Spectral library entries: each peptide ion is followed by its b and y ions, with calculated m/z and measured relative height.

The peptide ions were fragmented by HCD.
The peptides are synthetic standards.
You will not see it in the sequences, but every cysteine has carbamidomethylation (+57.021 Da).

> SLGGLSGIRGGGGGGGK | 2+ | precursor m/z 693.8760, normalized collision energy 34
147.11 16 y1
201.12 29 b2
204.13 15 y2
258.14 10 b3
261.16 11 y3
315.17 27 b4
318.18 7 y4
375.20 6 y5
428.25 3 b5
432.22 4 y6
436.74 2 y11(2+)
480.25 15 y12(2+)
489.24 3 y7
515.28 1 b6
536.80 11 y13(2+)
546.26 13 y8
565.31 21 y14(2+)
572.30 1 b7
593.82 100 y15(2+)
650.36 27 y16(2+)
702.36 12 y9
815.45 5 y10
841.49 7 b9
872.47 33 y11
959.50 71 y12
1012.55 4 b12
1069.57 3 b13
1072.59 13 y13
1126.60 6 b14
1129.61 14 y14
1183.62 10 b15
1186.63 85 y15
1240.64 11 b16

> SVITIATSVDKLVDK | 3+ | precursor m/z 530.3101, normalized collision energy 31
147.11 10 y1
187.11 64 b2
262.14 14 y2
300.19 7 b3
361.21 4 y3
401.24 4 b4
452.26 6 y8(2+)
474.29 6 y4
502.78 17 y9(2+)
538.30 43 y10(2+)
594.85 54 y11(2+)
602.39 9 y5
645.37 79 y12(2+)
701.91 100 y13(2+)
717.41 14 y6
816.48 10 y7
903.51 20 y8
1004.56 29 y9
1075.60 37 y10
1188.68 10 y11
1289.73 1 y12

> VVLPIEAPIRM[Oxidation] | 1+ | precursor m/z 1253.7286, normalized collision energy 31
199.14 9 b2
312.23 7 b3
409.28 12 b4
532.29 13 y4
603.33 100 y5
651.41 16 b6
722.44 57 b7
942.51 10 y8
1088.68 76 b10

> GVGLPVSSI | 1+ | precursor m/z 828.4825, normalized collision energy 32
132.10 3 y1
157.10 6 b2
214.12 39 b3
219.13 4 y2
306.17 21 y3
327.20 7 b4
405.23 3 y4
424.26 5 b5
502.29 100 y5
523.32 6 b6
610.36 2 b7
615.37 3 y6
697.39 2 b8

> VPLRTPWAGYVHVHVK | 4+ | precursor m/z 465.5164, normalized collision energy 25
147.11 5 y1
197.13 2 b2
246.18 3 y2
310.19 3 y5(2+)
359.72 2 y6(2+)
383.24 3 y3
441.25 66 y7(2+)
469.76 6 y8(2+)
482.31 4 y4
505.28 6 y9(2+)
517.28 3 y13(3+)
554.98 25 y14(3+)
571.31 3 b10(2+)
587.33 100 y15(3+)
598.32 2 y10(2+)
619.37 8 y5
646.85 2 y11(2+)
689.37 2 b12(2+)
718.44 3 y6
807.44 4 b14(2+)
881.50 2 y7
938.52 3 y8
1009.56 1 y9

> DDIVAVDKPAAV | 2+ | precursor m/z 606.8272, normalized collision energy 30
118.09 9 y1
189.12 9 y2
231.06 25 b2
344.15 100 b3
357.21 35 y4
443.21 31 b4
485.31 14 y5
514.25 20 b5
600.34 36 y6
613.32 6 b6
699.40 42 y7
770.44 93 y8
869.51 41 y9
1024.53 2 b10
1095.57 3 b11